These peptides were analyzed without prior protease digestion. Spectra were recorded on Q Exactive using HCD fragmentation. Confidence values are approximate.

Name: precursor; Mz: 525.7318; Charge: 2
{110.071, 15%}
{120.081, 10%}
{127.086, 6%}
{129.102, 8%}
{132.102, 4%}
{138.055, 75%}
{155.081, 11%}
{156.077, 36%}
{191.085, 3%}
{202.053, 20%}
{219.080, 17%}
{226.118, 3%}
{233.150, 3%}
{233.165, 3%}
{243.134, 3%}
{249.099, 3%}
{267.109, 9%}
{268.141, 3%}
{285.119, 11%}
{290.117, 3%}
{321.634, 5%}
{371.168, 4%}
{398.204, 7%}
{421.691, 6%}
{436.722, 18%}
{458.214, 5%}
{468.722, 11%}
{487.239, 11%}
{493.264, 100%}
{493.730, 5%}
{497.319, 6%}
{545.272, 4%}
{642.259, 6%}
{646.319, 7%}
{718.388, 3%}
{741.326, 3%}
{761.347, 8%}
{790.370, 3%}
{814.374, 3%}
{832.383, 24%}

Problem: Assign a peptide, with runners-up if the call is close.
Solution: AM(ox)ADTFLEH - 0.99

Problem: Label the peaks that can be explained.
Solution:
  156.077 y1+
  285.119 y2+
  398.204 y3+
  545.272 y4+
  646.319 y5+
  761.347 y6+
  832.383 y7+
  219.080 b2+
  290.117 b3+
  267.109 y2-H2O+
  814.374 y7-H2O+
  155.081 b2-CH4SO+
  226.118 b3-CH4SO+
  191.085 a2+
  493.730 precursor-CH4SO++
  110.071 immonium H
  120.081 immonium F

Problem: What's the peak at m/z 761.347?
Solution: At m/z 761.347: y6+, corresponding to the last 6 residues (DTFLEH), charge 1+.